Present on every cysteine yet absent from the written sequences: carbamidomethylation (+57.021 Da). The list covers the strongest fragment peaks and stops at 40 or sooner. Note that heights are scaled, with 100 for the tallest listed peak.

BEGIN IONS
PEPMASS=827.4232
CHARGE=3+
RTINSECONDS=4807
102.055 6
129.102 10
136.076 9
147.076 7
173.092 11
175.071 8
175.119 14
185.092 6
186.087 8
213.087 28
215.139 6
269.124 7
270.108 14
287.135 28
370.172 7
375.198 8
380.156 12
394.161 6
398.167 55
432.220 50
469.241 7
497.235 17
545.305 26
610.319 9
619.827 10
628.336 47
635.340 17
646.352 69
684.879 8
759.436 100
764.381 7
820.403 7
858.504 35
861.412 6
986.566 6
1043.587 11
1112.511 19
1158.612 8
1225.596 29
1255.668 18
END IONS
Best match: SSSSLEKTYELPDGQVITIGAER
Conf.: good
Runners-up: TSSSLEKSYELPDGQVITIGAER - speculative
Different peptides fit this precursor.
Theoretical neutral mass: 2479.2442 Da
Share of listed intensity explained: 90%
Precursor neutral mass: 2479.248 Da
Peak labels, assuming the first: [(175.119, "y_1"), (375.198, "y_3"), (432.220, "y_4"), (545.305, "y_5"), (646.352, "y_6"), (759.436, "y_7"), (858.504, "y_8"), (986.566, "y_9"), (1043.587, "y_10"), (1158.612, "y_11"), (1255.668, "y_12"), (628.336, "y_12++"), (684.879, "y_13++"), (175.071, "b_2"), (820.403, "b_8"), (1112.511, "b_10"), (1225.596, "b_11"), (861.412, "b_16++"), (287.135, "y_2-NH3"), (619.827, "y_12-NH3++"), (147.076, "a_2"), (185.092, "int(PD-CO)"), (186.087, "int(GQ)"), (213.087, "int(PD)"), (215.139, "int(IT)"), (270.108, "int(PDG)"), (394.161, "int(TYE)"), (398.167, "int(PDGQ)"), (497.235, "int(PDGQV)"), (610.319, "int(PDGQVI)"), (102.055, "imm. E"), (136.076, "imm. Y")]

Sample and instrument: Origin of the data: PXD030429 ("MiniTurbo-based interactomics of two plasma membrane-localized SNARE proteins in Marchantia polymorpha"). Sampled organism(s): Marchantia polymorpha. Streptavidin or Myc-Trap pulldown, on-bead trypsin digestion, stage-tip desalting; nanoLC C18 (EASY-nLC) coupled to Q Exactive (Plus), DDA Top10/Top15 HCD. Digestion was done with trypsin. MS2 spectra: HCD, acquired on Q Exactive.